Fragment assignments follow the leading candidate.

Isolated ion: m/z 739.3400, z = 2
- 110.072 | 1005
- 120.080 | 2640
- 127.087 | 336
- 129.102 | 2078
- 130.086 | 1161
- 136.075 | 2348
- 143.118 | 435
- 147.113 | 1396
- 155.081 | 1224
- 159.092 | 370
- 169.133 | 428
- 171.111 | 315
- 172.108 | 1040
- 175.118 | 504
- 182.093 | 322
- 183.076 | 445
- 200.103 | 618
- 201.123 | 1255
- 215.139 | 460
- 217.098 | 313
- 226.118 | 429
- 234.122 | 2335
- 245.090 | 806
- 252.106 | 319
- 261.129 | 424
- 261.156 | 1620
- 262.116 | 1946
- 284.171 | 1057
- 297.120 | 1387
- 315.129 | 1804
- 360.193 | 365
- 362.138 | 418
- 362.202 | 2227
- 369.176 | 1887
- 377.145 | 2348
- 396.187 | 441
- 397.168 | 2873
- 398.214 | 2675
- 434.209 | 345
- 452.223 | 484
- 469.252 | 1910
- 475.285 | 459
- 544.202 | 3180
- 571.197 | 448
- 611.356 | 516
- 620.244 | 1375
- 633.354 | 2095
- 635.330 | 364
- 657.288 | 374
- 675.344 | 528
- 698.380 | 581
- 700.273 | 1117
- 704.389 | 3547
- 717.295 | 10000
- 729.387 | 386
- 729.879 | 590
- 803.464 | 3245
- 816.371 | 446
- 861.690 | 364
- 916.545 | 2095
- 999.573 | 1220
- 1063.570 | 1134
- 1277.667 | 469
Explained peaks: imm H at 110.072, imm F at 120.080, y1-H2O at 129.102, y1-NH3 at 130.086, int AV-CO at 143.118, y1 at 147.113, int AV at 171.111, int LT at 215.139, a2 at 234.122, b2-NH3 at 245.090, int NH at 252.106, b2 at 262.116, y2 at 284.171, b3 at 377.145, y3 at 398.214, y4-NH3 at 452.223, y4 at 469.252, y5 at 620.244, b12-H2O(2+) at 657.288, y6-NH3 at 700.273, y6 at 717.295, y7 at 816.371
Ranking:
- NFDLTAVPC(+47.98)ANHK	high
Modifications: trioxidation on C9
Molecular formula: C62H96N18O22S
Error: -0.9 ppm
Intensity explained: 45%
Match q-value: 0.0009
Measured neutral mass: 1476.665 Da
Stretches of unproven order: N1-F2, L4-A6

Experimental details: Organism: Mus musculus. The protease here was trypsin. Fragmentation: HCD; instrument: Q Exactive.